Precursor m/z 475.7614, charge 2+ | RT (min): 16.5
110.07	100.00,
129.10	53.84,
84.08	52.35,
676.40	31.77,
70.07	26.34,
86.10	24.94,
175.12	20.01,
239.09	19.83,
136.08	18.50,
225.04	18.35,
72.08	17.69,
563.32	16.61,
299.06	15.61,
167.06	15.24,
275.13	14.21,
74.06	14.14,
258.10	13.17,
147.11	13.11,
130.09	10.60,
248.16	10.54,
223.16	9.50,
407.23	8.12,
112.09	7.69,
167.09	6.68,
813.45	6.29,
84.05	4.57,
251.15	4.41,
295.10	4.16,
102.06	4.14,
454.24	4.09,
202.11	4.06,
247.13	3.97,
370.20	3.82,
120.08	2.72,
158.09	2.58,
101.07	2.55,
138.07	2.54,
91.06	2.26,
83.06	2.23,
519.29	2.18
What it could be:
- HHLSTVTR [probable]
Modifications: none
Calculated mass: 949.5094 Da
Backbone bonds with an ion: 4 of 7
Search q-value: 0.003
Neutral mass: 949.508 Da
Order not shown by the fragments: S4-T7
Matched peaks:
110.07	100.00 = Imm-H,
129.10	53.84 = unassigned,
84.08	52.35 = unassigned,
676.40	31.77 = y6,
70.07	26.34 = unassigned,
86.10	24.94 = Imm-L/I,
175.12	20.01 = y1,
239.09	19.83 = unassigned,
136.08	18.50 = unassigned,
225.04	18.35 = unassigned,
72.08	17.69 = Imm-V,
563.32	16.61 = y5,
299.06	15.61 = unassigned,
167.06	15.24 = unassigned,
275.13	14.21 = b2,
74.06	14.14 = Imm-T,
258.10	13.17 = unassigned,
147.11	13.11 = unassigned,
130.09	10.60 = unassigned,
248.16	10.54 = unassigned,
223.16	9.50 = internal-HL-CO,
407.23	8.12 = y7 2+,
112.09	7.69 = Imm-R-NH3,
167.09	6.68 = unassigned,
813.45	6.29 = y7,
84.05	4.57 = unassigned,
251.15	4.41 = internal-HL,
295.10	4.16 = unassigned,
102.06	4.14 = unassigned,
454.24	4.09 = unassigned,
202.11	4.06 = unassigned,
247.13	3.97 = a2,
370.20	3.82 = b3-H2O,
120.08	2.72 = unassigned,
158.09	2.58 = y1-NH3,
101.07	2.55 = unassigned,
138.07	2.54 = unassigned,
91.06	2.26 = unassigned,
83.06	2.23 = unassigned,
519.29	2.18 = unassigned

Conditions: Origin (species): Arabidopsis thaliana. Experimental condition: strain: Col-0; material: roots; treatment: naphthyl acetic acid; dose: 5 µM; time: 3 days after treatment (17 days growth); medium: 0.3x Murashige and Skoog, 1% sucrose, liquid; extract: anti-GFP co-immunoprecipitation of crosslinked microsomes. Proteins were digested with trypsin. Note that the instrument was Q Exactive.